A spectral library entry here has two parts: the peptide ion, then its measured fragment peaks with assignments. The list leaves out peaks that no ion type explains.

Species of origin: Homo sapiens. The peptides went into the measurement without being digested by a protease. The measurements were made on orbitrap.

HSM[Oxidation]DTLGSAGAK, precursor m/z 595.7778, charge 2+
BEGIN PEAKS
84.080=43 "Imm-K-NH3";
110.072=418 "Imm-H";
129.102=101 "y1-H2O";
130.086=42 "y1-NH3";
147.113=95 "y1";
197.103=32 "a2";
218.150=17 "y2";
225.099=145 "b2";
275.171=62 "y3";
346.208=43 "y4";
449.685=17 "b9-H2O^2";
490.261=67 "y6";
603.346=23 "y7";
704.389=64 "y8";
819.410=69 "y9";
827.331=19 "b8-H2O";
966.454=46 "y10";
973.403=27 "b10";
989.487=237 "y11-CH4SO";
1044.431=20 "b11";
1053.490=155 "y11";
1190.545=999 "precursor"
END PEAKS
Estimated confidence: confident

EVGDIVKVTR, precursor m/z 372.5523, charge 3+
BEGIN PEAKS
84.045=82 "Imm-E-H2O";
84.081=27 "Imm-K-NH3";
86.097=324 "Imm-L/I";
102.055=27 "a1";
145.061=14 "int(GD-CO)";
173.056=26 "int(GD)";
175.119=48 "y1";
185.165=45 "int(IV-CO)";
201.124=110 "a2";
211.108=77 "b2-H2O";
213.160=15 "int(IV)";
228.170=13 "int(VK)";
229.119=17 "b2";
243.656=26 "y4-NH3^2";
252.169=49 "y4^2";
258.144=30 "a3";
276.168=54 "y2";
286.140=175 "b3";
375.236=210 "y3";
383.156=27 "b4-H2O";
385.207=27 "int(VGDI)";
435.267=31 "y8-H2O^2";
486.308=15 "y4-NH3";
503.331=471 "y4";
602.399=441 "y5";
715.486=212 "y6";
830.510=98 "y7";
887.531=999 "y8";
986.598=45 "y9"
END PEAKS
Estimated confidence: confident

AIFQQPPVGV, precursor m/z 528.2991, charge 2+
BEGIN PEAKS
86.097=358 "Imm-L/I";
101.071=27 "Imm-Q";
118.087=156 "y1";
120.082=184 "Imm-F";
157.098=53 "y2-H2O";
157.134=137 "a2";
169.133=67 "int(PV-CO)";
175.108=304 "y2";
185.129=111 "b2";
197.128=57 "int(PV)";
257.124=78 "int(QQ)";
276.135=268 "int(FQ)";
294.180=67 "int(PPV)";
332.195=34 "b3";
351.201=32 "int(PPVG)";
371.230=97 "y4";
404.190=93 "int(FQQ)";
460.249=53 "b4";
468.282=999 "y5";
588.316=181 "b5";
685.364=40 "b6"
END PEAKS
Estimated confidence: confident

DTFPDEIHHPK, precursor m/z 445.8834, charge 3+
BEGIN PEAKS
110.072=82 "Imm-H";
120.081=543 "Imm-F";
129.103=98 "y1-H2O";
189.087=309 "a2";
199.072=67 "b2-H2O";
213.087=86 "int(PD)";
217.082=144 "b2";
226.155=69 "y2-H2O";
244.166=262 "y2";
275.125=73 "int(HH)";
342.130=90 "int(PDE)";
381.225=97 "y3";
518.286=77 "y4";
592.272=84 "int(PDEIH)";
729.331=155 "int(PDEIHH)";
760.406=77 "y6";
875.436=238 "y7";
954.481=94 "y8-H2O";
972.484=999 "y8";
1119.561=232 "y9"
END PEAKS
Estimated confidence: confident

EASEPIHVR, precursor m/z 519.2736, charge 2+
BEGIN PEAKS
84.045=35 "Imm-E-H2O";
86.097=38 "Imm-L/I";
102.056=126 "a1";
110.072=29 "Imm-H";
173.092=127 "a2";
175.119=92 "y1";
183.077=76 "b2-H2O";
189.087=67 "int(SE-CO)";
199.072=74 "int(SE-H2O)";
201.087=68 "b2";
217.083=85 "int(SE)";
270.109=68 "b3-H2O";
274.188=51 "y2";
411.246=154 "y3";
524.332=52 "y4";
604.357=29 "y5-NH3";
621.383=999 "y5";
732.410=86 "y6-H2O";
750.429=62 "y6";
837.461=221 "y7"
END PEAKS
Estimated confidence: confident

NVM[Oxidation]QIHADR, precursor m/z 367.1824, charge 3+
BEGIN PEAKS
84.045=171 "Imm-Q-NH3";
86.097=480 "Imm-L/I";
87.056=171 "a1";
88.040=999 "Imm-D";
110.072=384 "Imm-H";
175.120=391 "y1";
186.124=411 "a2";
249.624=115 "y4^2";
443.715=205 "y7^2";
498.242=604 "y4";
611.326=236 "y5";
721.362=637 "y6-H2O";
739.378=103 "y6";
822.425=229 "y7-CH4SO"
END PEAKS
Estimated confidence: confident